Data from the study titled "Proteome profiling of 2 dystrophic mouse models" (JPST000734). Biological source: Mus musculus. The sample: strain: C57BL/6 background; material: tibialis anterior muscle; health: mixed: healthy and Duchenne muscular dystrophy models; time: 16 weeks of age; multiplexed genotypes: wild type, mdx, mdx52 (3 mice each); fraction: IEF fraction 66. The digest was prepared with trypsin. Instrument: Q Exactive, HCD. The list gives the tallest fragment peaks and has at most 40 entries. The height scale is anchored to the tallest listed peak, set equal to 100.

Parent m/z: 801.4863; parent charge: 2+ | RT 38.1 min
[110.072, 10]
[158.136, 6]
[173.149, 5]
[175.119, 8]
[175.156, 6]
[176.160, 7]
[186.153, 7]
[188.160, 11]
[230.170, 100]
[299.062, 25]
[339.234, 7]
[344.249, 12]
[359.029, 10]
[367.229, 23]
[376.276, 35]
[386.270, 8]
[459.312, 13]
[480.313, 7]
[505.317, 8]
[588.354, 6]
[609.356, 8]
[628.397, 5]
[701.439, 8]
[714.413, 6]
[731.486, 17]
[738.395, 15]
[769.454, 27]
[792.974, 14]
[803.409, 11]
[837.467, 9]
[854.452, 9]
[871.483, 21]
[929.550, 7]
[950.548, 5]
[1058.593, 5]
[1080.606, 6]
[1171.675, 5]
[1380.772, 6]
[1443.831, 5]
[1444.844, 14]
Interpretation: [TMT6plex]-RIEQDLLEK[TMT6plex]
Assignment confidence: 0.98
Mods: a TMT 6/10/11-plex tag on the N-terminus and a TMT 6/10/11-plex tag on K9; Calculated monoisotopic mass: 1600.9554 Da; Mass error: +1.7 ppm; Explained intensity: 42%; Backbone bonds with an ion: 5 of 8; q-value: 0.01; Source protein: Nexilin (Nexn, Q7TPW1); Location: 64-72; Measured neutral mass: 1600.958 Da
Fragment ions:
376.276,y1
505.317,y2
731.486,y4
386.270,b1
628.397,b3
871.483,b5
854.452,b5-NH3
792.974,precursor-NH3(2+)
230.170,cleaved tag